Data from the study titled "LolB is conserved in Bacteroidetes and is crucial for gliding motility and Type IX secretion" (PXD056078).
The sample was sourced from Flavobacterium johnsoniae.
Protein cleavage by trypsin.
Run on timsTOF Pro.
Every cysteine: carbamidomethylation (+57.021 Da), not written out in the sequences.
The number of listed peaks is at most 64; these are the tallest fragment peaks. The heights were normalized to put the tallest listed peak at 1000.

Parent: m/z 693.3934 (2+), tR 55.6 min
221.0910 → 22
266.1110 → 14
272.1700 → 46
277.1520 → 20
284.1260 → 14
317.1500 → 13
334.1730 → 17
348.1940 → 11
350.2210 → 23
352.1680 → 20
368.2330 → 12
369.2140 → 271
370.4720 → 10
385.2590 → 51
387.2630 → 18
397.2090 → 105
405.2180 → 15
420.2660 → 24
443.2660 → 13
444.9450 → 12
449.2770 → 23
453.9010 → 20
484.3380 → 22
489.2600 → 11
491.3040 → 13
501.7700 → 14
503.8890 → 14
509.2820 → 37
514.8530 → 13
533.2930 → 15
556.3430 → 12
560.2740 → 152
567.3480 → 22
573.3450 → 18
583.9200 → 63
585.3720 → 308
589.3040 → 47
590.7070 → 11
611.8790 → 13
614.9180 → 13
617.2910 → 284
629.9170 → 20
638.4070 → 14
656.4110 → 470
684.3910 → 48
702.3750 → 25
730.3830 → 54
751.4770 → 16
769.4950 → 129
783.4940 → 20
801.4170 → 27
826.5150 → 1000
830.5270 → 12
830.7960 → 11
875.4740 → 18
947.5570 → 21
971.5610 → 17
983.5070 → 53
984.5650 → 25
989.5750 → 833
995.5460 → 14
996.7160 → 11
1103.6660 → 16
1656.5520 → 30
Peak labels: 272.1700 is y2; 385.2590 is y3; 585.3720 is y5; 656.4110 is y6; 769.4950 is y7; 826.5150 is y8; 989.5750 is y9; 284.1260 is b3; 397.2090 is b4; 560.2740 is b5; 617.2910 is b6; 730.3830 is b7; 801.4170 is b8; 368.2330 is y3-NH3; 638.4070 is y6-H2O; 751.4770 is y7-H2O; 971.5610 is y9-H2O; 266.1110 is b3-H2O; 369.2140 is a4; 589.3040 is a6; 684.3910 is precursor-H2O^2; 221.0910 is int(YG); 348.1940 is int(AIY)
Interpretation: (pyro)-QTAIYGLATVLPR (99%)
Elemental formula: C64H104N16O18
Monoisotopic mass: 1384.7715 Da
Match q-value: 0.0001
Neutral mass: 1384.772 Da
Order taken from the database: Q1-A3, T9-V10, P12-R13